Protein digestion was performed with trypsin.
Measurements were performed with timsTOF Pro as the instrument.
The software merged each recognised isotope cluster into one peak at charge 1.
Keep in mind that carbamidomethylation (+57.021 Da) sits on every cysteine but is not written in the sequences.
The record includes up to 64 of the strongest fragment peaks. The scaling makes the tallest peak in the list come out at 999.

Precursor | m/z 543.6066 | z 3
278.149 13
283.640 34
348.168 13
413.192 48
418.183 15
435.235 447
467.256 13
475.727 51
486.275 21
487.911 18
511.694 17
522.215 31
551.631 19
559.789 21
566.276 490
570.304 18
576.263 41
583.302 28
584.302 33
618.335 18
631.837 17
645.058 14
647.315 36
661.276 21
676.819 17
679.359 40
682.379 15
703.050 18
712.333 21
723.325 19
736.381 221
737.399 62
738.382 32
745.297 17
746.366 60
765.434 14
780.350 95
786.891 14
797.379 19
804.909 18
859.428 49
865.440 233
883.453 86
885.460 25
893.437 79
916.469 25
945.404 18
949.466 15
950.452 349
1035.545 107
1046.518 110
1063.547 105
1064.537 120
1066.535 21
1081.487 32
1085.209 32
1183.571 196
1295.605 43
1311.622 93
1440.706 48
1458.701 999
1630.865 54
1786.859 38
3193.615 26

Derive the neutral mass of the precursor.
The value is 1627.798 Da, the product of (m/z − 1.00728) and 3.

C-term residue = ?
The residue is arginine (R).

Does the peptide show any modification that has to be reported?
No, nothing to report.

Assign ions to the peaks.
y11 (1458.701); y4 (566.276); y3 (435.235); b8 (950.452); a7 (865.440); y6 (736.381); y9 (1183.571); y8 (1046.518); a9 (1035.545); b9 (1063.547); y10 (1311.622); y7 (883.453); b7 (893.437); b6 (746.366); b8++ (475.727); internal-FQH (413.192); y5 (679.359); y4++ (283.640); b5 (583.302)

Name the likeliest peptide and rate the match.
1. GIFQHYFGIMPYR | 99%

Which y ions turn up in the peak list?
y3, y4, y5, y6, y7, y8, y9, y10 and y11.

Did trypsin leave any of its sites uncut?
No missed sites.